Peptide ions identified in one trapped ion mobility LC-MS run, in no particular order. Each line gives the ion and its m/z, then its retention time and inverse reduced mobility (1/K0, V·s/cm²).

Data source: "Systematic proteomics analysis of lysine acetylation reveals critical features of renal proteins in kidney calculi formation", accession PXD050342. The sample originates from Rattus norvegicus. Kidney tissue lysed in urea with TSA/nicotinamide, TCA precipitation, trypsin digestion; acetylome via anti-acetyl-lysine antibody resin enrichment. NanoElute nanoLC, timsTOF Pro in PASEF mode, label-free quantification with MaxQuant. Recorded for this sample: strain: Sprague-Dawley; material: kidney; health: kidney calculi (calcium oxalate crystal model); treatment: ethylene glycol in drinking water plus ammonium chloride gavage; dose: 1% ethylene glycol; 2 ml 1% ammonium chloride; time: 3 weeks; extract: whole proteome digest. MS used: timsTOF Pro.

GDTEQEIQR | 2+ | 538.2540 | 8.5 min | 0.881
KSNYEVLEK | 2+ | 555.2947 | 13.1 min | 0.908
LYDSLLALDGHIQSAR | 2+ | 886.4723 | 61.6 min | 1.229
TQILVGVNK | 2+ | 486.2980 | 33.6 min | 0.864
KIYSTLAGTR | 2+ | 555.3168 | 14.8 min | 0.925
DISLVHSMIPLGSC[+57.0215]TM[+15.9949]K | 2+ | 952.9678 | 66.5 min | 1.174
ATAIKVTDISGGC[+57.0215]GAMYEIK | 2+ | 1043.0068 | 60.8 min | 1.208
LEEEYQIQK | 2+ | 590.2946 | 20.9 min | 0.932
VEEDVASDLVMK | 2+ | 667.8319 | 44.1 min | 0.983
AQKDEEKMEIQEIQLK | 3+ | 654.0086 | 34.9 min | 0.943
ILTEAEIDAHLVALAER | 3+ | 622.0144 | 73.5 min | 0.924
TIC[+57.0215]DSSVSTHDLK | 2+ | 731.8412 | 16.1 min | 1.067
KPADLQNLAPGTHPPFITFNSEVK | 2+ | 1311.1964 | 62.7 min | 1.353
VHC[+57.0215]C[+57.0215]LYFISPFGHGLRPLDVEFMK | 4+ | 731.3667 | 78.1 min | 0.998
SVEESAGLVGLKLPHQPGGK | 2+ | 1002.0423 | 53.1 min | 1.294
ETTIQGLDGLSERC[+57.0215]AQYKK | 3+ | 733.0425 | 34.3 min | 0.980
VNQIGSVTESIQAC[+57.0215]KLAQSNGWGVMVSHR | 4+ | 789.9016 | 65.1 min | 1.027
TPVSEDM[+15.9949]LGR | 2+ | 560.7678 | 16.1 min | 0.875
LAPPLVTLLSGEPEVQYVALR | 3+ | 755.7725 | 83.2 min | 1.021
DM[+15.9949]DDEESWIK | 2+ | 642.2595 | 35.0 min | 0.955
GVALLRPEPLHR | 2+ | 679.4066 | 30.9 min | 1.036
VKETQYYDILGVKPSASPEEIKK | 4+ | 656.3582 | 43.9 min | 0.956
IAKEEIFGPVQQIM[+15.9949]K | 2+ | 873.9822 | 45.8 min | 1.135